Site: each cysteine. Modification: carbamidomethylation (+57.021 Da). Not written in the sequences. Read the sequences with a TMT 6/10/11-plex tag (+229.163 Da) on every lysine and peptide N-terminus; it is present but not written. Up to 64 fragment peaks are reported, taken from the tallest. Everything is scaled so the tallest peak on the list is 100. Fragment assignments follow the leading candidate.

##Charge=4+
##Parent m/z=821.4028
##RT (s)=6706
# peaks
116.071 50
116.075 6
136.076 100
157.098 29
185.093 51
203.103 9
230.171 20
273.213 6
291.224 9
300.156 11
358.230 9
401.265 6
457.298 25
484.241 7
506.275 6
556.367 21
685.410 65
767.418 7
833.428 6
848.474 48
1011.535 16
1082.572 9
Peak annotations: 136.08 -> immonium Y, 685.41 -> b4, 185.09 -> y2-H2O, 116.07 -> y1, 848.47 -> b5, 457.30 -> b2, 556.37 -> b3, 230.17 -> cleaved tag, 1011.54 -> b6, 300.16 -> y3, 358.23 -> b1, 203.10 -> y2, 1082.57 -> b7, 484.24 -> y5
Candidates:
* QVVEYYASQGIS[Phospho]PGAPRPSTPAMTPSPSP isolated at M+1 (confidence 0.30)
* QVVEYYASQGISPGAPRPST[Phospho]PAMTPSPSP isolated at M+1 (confidence 0.20)
* QVVEYYASQGISPGAPRPSTPAMT[Phospho]PSPSP isolated at M+1 (confidence 0.20)
* QVVEYYAS[Phospho]QGISPGAPRPSTPAMTPSPSP isolated at M+1 (confidence 0.10)
* something else (confidence 0.20)
Localization is not certain.
Neutral mass: 3281.582 Da (M+1 peak)

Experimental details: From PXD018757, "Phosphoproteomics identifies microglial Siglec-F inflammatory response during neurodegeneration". The sample was prepared from Mus musculus. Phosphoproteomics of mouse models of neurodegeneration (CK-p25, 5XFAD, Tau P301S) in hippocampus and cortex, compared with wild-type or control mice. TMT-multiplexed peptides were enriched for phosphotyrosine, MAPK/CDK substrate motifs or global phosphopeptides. The sample: method: TMT labelled, phosphopeptide enrichment, LC-MS/MS. Proteins were subjected to digestion with trypsin. The technique used to fragment the peptides was HCD.